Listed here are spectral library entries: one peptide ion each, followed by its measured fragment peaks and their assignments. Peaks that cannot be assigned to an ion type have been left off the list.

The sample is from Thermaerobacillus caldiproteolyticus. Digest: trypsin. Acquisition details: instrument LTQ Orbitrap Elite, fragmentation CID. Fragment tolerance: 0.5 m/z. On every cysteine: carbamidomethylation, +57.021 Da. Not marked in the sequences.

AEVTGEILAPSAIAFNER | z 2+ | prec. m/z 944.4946
565.49	4	y4+
587.38	3	b6+
636.35	8	y5+
637.31	2	y5+ isotope
672.50	2	a7+
682.28	3	b7-H2O+
683.42	2	b7-H2O+ isotope
700.37	10	b7+
749.57	4	y6+
785.41	8	a8+
813.45	19	b8+
814.40	6	b8+ isotope
856.62	4	a9+
866.49	8	b9-H2O+
867.47	3	b9-H2O+ isotope
884.48	42	b9+
885.47	21	b9+ isotope
1004.57	100	y9+
1005.55	51	y9+ isotope
1075.59	39	y10+
1076.58	22	y10+ isotope
1188.70	22	y11+
1189.62	14	y11+ isotope
1252.82	3	b13+
Match probability: 0.99

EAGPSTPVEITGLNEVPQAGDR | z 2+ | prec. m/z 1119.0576
418.32	3	y4+
543.26	3	b6+
626.43	3	y6-NH3+
643.33	100	y6+
644.30	9	y6+ isotope
739.55	2	b8+
742.40	12	y7+
743.56	3	y7+ isotope
850.52	5	b9-H2O+
868.42	2	b9+
871.60	7	y8+
981.63	5	b10+
985.54	29	y9+
986.52	6	y9+ isotope
1019.19	13	y20++
1064.60	5	b11-H2O+
1065.69	2	b11-H2O+ isotope
1098.69	11	y10+
1155.65	28	y11+
1156.79	2	y11+ isotope
1234.80	5	b13-H2O+
1235.88	3	b13-H2O+ isotope
1252.72	7	b13+
1366.89	4	b14+
1369.81	12	y13+
1498.84	16	y14+
1576.98	17	b16-H2O+
1594.83	37	b16+
1694.94	37	y16+
1696.11	10	y16+ isotope
Match probability: 0.99

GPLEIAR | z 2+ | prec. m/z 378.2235
127.07	15	a2+
155.04	21	b2+
175.11	6	y1+
240.17	12	a3+
246.10	23	y2+
268.16	29	b3+
301.24	10	y5++
349.80	15	y6++
359.29	60	y3+
360.21	16	y3+ isotope
397.25	17	b4+
398.22	3	b4+ isotope
488.33	100	y4+
489.30	20	y4+ isotope
492.30	3	b5-H2O+
510.34	9	b5+
511.26	2	b5+ isotope
581.32	4	b6+
601.44	53	y5+
602.41	13	y5+ isotope
Match probability: 0.99

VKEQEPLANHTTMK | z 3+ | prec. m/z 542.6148
228.14	38	b2+
485.25	19	b4+
505.73	61	b9++
506.82	62	y9++
614.39	20	b5+
617.21	19	y5+
690.89	100	y12-H2O++
731.38	44	y6+
732.41	28	y6+ isotope
802.41	22	y7+
803.41	14	y7+ isotope
824.51	17	b7+
1012.48	26	y9+
1013.66	14	y9+ isotope
Match probability: 0.99